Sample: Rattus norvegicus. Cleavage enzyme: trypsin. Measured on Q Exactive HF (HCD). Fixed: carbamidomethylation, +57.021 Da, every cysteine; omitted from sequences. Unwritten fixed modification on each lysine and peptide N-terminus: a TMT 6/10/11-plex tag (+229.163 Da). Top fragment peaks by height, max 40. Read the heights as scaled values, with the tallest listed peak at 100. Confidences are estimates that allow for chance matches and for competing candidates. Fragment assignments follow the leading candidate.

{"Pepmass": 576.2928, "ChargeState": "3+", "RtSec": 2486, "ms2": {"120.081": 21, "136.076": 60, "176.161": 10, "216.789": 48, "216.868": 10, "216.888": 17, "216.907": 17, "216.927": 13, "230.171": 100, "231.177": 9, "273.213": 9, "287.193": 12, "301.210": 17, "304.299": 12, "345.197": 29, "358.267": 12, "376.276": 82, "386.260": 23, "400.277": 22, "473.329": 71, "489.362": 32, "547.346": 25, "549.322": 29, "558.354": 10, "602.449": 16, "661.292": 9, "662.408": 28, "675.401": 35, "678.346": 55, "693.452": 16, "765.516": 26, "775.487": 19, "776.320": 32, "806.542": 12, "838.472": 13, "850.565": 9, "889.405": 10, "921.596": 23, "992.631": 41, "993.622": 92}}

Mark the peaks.
120.08	immonium F
136.08	immonium Y
230.17	whole tag
273.21	a1
301.21	b1
400.28	b2
547.35	b3
661.29	y5
675.40	b4
776.32	y6
838.47	b5
889.41	y7

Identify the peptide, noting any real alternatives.
AVFQYIDENQDR [99%]